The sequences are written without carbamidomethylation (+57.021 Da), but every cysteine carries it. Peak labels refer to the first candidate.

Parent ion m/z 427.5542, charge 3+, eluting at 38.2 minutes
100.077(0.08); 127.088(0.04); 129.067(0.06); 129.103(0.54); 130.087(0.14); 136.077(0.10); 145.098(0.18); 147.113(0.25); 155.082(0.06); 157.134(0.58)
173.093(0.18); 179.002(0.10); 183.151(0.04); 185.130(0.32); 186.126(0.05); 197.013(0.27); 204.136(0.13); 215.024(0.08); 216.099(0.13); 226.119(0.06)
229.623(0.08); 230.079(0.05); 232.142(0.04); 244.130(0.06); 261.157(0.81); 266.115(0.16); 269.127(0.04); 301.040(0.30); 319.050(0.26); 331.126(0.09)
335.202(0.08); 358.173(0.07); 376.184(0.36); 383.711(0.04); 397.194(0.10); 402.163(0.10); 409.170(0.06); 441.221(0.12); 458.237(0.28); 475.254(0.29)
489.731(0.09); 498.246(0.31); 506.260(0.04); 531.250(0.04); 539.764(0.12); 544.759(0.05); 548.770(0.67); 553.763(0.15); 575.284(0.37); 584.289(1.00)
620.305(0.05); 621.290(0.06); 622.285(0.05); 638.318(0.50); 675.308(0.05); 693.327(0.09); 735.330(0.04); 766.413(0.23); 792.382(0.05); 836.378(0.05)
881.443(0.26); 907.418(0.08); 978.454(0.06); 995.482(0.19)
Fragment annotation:
  147.113 y1
  204.136 y2
  261.157 y3
  376.184 y4
  475.254 y5
  638.318 y6
  766.413 y7
  383.711 y7 2+
  881.443 y8
  441.221 y8 2+
  995.482 y9
  498.246 y9 2+
  548.770 y10 2+
  584.289 y11 2+
  185.130 b2
  129.103 y1-H2O
  130.087 y1-NH3
  186.126 y2-H2O
  244.130 y3-NH3
  358.173 y4-H2O
  620.305 y6-H2O
  621.290 y6-NH3
  978.454 y9-NH3
  489.731 y9-NH3 2+
  539.764 y10-H2O 2+
  575.284 y11-H2O 2+
  157.134 a2
  145.098 int. AT-CO
  155.082 int. AT-H2O
  173.093 int. AT
  216.099 int. TN
  230.079 int. ND
  331.126 int. TND
  402.163 int. ATND
  506.260 int. DKYV
  136.077 immonium Y
Best hit: IATNDKYVDGGK - 99%
Modifications: none
Chemical formula: C55H89N15O20
Share of listed intensity explained: 75%
Cleavages seen: 11 of 11
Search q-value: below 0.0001
Precursor neutral mass: 1279.641 Da
Residues the ladder does not order: none

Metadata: The proteins underwent trypsin digestion. Which instrument? Q Exactive.